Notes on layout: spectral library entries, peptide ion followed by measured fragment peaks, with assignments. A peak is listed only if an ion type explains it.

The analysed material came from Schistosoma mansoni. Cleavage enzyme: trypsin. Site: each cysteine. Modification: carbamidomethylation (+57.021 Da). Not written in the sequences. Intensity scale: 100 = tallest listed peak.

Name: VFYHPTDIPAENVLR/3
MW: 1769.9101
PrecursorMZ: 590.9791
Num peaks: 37
136.0760 13 imm Y
141.1024 17 int(PA-CO)
158.0927 2 y1-NH3
169.0970 12 int(PA)
175.1189 22 y1
219.1494 10 a2
235.1190 5 int(HP)
247.1445 4 b2
271.1775 2 y2-NH3
273.1345 7 int(YH-CO)
288.2038 6 y2
296.1244 3 int(PTD-H2O)
298.1401 3 int(PAE)
301.1293 13 int(YH)
314.1346 8 int(PTD)
343.1615 2 int(ENV)
387.2711 4 y3
399.7275 7 y7++
412.1844 2 int(PAEN)
448.1982 7 int(FYH)
451.1943 7 int(HPTD)
484.2895 5 y4-NH3
501.3143 28 y4
519.2717 21 a4
547.2665 25 b4
612.3500 6 y5-H2O
613.3311 2 y5-NH3
630.3571 46 y5
701.3946 78 y6
781.4205 4 y7-NH3
798.4470 100 y7
842.3811 5 b7-H2O
860.3949 60 b7
911.5345 2 y8
945.4824 8 a8
973.4778 34 b8
1224.6519 16 y11
Reliability: 99%

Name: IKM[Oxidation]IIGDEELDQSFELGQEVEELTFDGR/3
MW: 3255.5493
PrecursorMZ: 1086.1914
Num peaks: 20
232.1397 38 y2
277.1177 4 int(FE)
315.1308 6 int(GQE)
347.1677 7 y3
374.2087 3 int(M[Oxidation]II)
494.2363 13 y4
502.3050 8 b4
595.2845 20 y5
615.3885 12 b5
708.3669 23 y6
837.4061 9 y7
966.4510 53 y8
1045.5198 7 b9
1065.5229 41 y9
1158.6072 7 b10
1176.5449 9 y10-H2O
1194.5554 18 y10
1322.6235 7 y11
1379.6459 100 y12
1492.7150 24 y13
Reliability: 99%

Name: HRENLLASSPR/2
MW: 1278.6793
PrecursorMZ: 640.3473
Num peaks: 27
102.0551 1 imm E
110.0713 13 imm H
112.0870 2 imm R-NH3
175.1185 6 y1
255.1442 7 y2-NH3
272.1711 2 y2
277.1398 4 b2-NH3
294.1669 2 b2
452.2408 1 b8-H2O++
517.2753 2 y5
630.3578 1 y6
631.3433 2 p-H2O++
650.3302 1 b5
735.4292 2 a6
743.4431 1 y7
763.4229 3 b6
834.4584 3 b7
857.4839 3 y8
968.5159 1 y9-H2O
980.5242 2 a9
986.5249 8 y9
990.5132 2 b9-H2O
991.5001 1 b9-NH3
1008.5209 1 b9
1125.6055 1 y10-NH3
1142.6245 3 y10
1279.6842 100 p
Reliability: 99%

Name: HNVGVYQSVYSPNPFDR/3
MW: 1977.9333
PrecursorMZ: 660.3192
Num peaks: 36
167.0812 2 int(SP-H2O)
175.1190 28 y1
184.1081 3 int(PN-CO)
185.0927 2 int(SP)
212.1028 9 int(PN)
214.1190 3 int(NV)
223.1082 2 int(YS-CO)
235.1442 4 int(VY-CO)
251.1024 3 int(YS)
263.1388 2 int(VY)
271.1400 2 int(NVG)
292.1289 9 int(YQ)
333.1677 4 b3-H2O
351.1774 5 b3
360.1560 2 int(PFD)
408.1986 7 b4
479.2726 8 a5
490.2406 2 b5-NH3
507.2670 52 b5
517.2390 9 y4-NH3
534.2671 33 y4
648.3103 8 y5
670.3309 32 b6
728.3386 2 y6-NH3
745.3619 62 y6
798.3888 8 b7
832.3937 43 y7
867.4106 38 b8-H2O
885.4226 15 b8
956.4898 2 a9
966.4768 7 b9-H2O
977.4435 8 y8-H2O
984.4906 13 b9
995.4575 100 y8
1094.5215 5 y9
1181.5608 16 y10
Reliability: 99%